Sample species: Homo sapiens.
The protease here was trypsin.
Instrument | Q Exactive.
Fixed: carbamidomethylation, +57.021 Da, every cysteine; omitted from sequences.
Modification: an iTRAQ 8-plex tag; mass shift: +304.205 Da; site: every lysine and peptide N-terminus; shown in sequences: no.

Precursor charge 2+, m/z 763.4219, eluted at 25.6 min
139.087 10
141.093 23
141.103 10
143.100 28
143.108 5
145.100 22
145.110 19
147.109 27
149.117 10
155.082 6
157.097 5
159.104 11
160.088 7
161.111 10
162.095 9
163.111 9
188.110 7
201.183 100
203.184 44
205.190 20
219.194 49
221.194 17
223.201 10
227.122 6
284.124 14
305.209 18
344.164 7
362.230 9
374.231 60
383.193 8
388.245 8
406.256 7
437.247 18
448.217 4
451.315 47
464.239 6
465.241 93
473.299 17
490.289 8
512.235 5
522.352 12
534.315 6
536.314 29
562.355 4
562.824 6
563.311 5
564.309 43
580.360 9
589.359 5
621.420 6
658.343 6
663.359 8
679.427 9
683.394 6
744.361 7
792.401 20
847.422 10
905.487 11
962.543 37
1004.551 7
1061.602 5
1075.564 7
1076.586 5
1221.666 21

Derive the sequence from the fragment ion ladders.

In neutral form, the 2+ precursor at m/z 763.4219 has a mass of 1524.829 Da.

From a start of water plus a proton (19.018), the y ions read from the C-terminal end:
y1 451.315: +432.297 = K(+304.21)
y2 580.360: +129.045 = E
y3 679.427: +99.067 = V
y ion 962.543: +283.116 = maybe P + W; order not shown
y ion 1061.602: +99.059 = V
From: last y ion; to: whole peptide (MH+); difference: 464.23 = C(+57.02) with the terminal +304.21

Beginning at a proton (1.007), read the b ions from the N-terminus:
b1 465.241: +464.234 = C(+57.02) with the terminal +304.21
b2 564.309: +99.068 = V
b ion 847.422: +283.113 = maybe P + W; order not shown
Subtract the last b ion from the whole peptide (MH+, less water): 660.40 = a stretch that the mass alone does not identify

Reading, N- to C-terminus: CV{283.113}VEK (unresolved stretches are given as masses).

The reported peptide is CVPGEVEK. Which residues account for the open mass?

The gap of 283.113 is PGE, calculated 283.117.
Total: 1524.843 Da calculated, 1524.829 Da from the precursor.

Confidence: secure, 98%
Labelled peaks:
internal-PGE	284.12
whole tag	305.21
internal-VPGE	383.19
a1	437.25
y1	451.32
b1	465.24
internal-PGEVE	512.24
a2	536.31
y2-18	562.36
b2	564.31
y2	580.36
y3	679.43
b5	847.42
y6	962.54
y7	1061.60